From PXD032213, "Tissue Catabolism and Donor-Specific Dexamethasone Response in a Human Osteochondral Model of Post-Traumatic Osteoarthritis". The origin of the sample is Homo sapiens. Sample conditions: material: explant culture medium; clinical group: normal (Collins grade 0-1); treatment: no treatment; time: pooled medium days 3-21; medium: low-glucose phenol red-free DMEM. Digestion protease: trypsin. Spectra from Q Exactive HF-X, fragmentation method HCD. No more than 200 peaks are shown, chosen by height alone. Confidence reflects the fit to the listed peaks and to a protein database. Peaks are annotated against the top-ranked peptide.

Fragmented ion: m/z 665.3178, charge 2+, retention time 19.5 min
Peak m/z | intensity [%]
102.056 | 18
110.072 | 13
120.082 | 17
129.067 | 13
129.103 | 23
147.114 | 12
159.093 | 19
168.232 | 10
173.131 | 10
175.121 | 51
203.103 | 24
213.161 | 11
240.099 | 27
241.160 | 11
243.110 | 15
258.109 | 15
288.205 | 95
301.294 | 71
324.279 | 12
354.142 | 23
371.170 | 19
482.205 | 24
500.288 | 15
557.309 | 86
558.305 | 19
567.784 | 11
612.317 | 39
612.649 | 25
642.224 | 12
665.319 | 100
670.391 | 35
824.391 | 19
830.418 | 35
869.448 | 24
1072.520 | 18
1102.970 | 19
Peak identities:
- 102.056: a1
- 175.121: y1
- 240.099: b2-H2O
- 243.110: internal-QN
- 258.109: b2
- 288.205: y2
- 354.142: b3-H2O
- 371.170: internal-QNQ
- 482.205: b4-H2O
- 500.288: y4
- 557.309: y5
- 642.224: b5-H2O
- 665.319: precursor++
- 670.391: y6
- 830.418: y7
- 1072.520: y9
Call: EQNQC(cam)LGPDIR, probability 0.99
Theoretical neutral mass: 1328.6143 Da
Share of listed intensity explained: 59%
Backbone bonds with an ion: 7 of 10
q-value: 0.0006
From protein: Protein NDNF (NDNF, Q8TB73)
Residues: 497-507
Species: Homo sapiens
Residues the ladder does not order: E1-Q2, N3-Q4, P8-D9